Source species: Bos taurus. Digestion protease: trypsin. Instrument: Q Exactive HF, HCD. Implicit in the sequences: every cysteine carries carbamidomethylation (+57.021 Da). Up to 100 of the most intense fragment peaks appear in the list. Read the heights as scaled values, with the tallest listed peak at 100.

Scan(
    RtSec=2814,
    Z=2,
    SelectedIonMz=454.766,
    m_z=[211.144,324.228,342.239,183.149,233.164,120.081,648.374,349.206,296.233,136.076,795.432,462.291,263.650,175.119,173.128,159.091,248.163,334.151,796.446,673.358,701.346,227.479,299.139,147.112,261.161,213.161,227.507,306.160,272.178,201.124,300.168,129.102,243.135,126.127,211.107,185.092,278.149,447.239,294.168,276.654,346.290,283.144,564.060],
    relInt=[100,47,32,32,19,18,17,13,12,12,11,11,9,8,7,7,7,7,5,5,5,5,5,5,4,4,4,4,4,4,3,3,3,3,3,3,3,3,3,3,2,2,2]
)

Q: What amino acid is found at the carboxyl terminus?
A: It is lysine (K).

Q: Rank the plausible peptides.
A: IFWLTTK, 99%

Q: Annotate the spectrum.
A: 233.164 = a2, 120.081 = immonium F, 648.374 = y5, 349.206 = y3, 795.432 = y6, 462.291 = y4, 159.091 = immonium W, 248.163 = y2, 147.112 = y1, 261.161 = b2, 129.102 = y1-H2O, 447.239 = b3